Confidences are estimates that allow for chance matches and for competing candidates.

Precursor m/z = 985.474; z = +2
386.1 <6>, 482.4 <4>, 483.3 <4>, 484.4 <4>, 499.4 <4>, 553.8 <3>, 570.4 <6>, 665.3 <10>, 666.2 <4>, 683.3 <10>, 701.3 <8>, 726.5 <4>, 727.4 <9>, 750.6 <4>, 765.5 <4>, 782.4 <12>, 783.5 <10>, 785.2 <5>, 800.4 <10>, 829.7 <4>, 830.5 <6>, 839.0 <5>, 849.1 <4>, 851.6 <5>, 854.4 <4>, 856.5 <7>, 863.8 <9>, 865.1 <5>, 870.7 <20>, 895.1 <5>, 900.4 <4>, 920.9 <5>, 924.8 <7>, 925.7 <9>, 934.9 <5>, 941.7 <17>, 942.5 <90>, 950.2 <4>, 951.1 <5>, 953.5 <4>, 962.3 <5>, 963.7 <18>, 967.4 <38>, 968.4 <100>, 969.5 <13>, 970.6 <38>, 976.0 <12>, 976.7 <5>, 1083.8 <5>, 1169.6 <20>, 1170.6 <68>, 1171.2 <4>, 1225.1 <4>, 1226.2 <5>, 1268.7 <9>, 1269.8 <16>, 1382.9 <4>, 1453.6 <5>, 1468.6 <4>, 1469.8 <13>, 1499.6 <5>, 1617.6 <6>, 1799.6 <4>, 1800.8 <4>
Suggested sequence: ENQESLVSLNEGGMETVK(+6)
Confidence in the match: 99%
Modifications: a heavy SILAC label on K18
Elemental formula: C74[13C]6H134N22O33S
Monoisotopic mass: 1968.9406 Da
Backbone bonds with an ion: 11 of 17
Taxon: Mus musculus
Observed mass: 1968.933 Da
Fragment annotation:
482.4 y4
727.4 y7
856.5 y8
970.6 y9
1170.6 y11
1269.8 y12
1382.9 y13
1469.8 y14
863.8 y16++
920.9 y17++
701.3 b6
800.4 b7
1617.6 b15
953.5 y9-NH3
726.5 y14-H2O++
483.3 b4-H2O
570.4 b5-H2O
683.3 b6-H2O
782.4 b7-H2O
976.7 precursor-H2O++

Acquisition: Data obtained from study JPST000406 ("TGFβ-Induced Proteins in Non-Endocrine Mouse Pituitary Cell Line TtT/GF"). Organism(s): Mus musculus. The proteins had been digested by trypsin. Instrument = LTQ Orbitrap. Fragment tolerance: 0.5 m/z.